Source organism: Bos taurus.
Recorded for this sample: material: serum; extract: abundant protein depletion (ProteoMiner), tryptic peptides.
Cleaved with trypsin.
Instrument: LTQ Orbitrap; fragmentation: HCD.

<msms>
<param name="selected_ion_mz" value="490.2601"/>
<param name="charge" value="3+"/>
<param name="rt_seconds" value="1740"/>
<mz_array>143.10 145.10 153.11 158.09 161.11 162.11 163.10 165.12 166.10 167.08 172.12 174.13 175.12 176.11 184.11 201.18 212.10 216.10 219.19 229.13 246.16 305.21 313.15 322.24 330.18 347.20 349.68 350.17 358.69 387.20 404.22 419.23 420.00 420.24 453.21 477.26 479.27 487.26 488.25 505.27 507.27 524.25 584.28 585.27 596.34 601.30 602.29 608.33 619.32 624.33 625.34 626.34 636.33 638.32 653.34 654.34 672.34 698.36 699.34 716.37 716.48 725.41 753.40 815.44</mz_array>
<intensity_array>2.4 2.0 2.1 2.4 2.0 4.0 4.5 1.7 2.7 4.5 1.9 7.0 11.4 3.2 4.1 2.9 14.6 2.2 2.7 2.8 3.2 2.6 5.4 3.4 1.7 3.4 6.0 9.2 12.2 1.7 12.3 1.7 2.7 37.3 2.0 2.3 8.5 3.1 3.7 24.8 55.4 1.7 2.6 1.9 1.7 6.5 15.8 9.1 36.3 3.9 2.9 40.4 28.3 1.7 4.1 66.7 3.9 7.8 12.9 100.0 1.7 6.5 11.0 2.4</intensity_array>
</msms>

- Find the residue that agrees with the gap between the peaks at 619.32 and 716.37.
  Observed 97.05, residue mass 97.05, matched to proline (P).

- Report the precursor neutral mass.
  First m/z − 1.00728, then × 3: 1467.758 Da.

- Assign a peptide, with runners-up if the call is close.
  {"(itraq8)-DSFVPNTGTAR": 0.99}

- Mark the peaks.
  - y1 +R, 175.12
- y2 +A, 246.16
- y3 +T, 347.20
- y4 +G, 404.22
- y5 +T, 505.27
- y6 +N, 619.32
- y7 +P, 716.37
- y7^2+, 358.69
- y8 +V, 815.44
- b1 +(itraq8)-D, 420.24
- b2 +S, 507.27
- b3 +F, 654.34
- b4 +V, 753.40
- y1-NH3, 158.09
- y2-NH3, 229.13
- y3-NH3, 330.18
- y4-NH3, 387.20
- y5-H2O, 487.26
- y6-H2O, 601.30
- y6-NH3, 602.29
- y7-H2O, 698.36
- y7-NH3, 699.34
- y7-H2O^2+, 349.68
- y7-NH3^2+, 350.17
- b3-H2O, 636.33
- a2, 479.27
- a3, 626.34
- a4, 725.41
- PN-CO internal, 184.11
- PN internal, 212.10
- NT internal, 216.10
- PNT internal, 313.15

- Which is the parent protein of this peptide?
  Complement component 5 (C5, A0A0F6QMJ3), residues 1236 to 1246.

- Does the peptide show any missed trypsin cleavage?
  None were missed.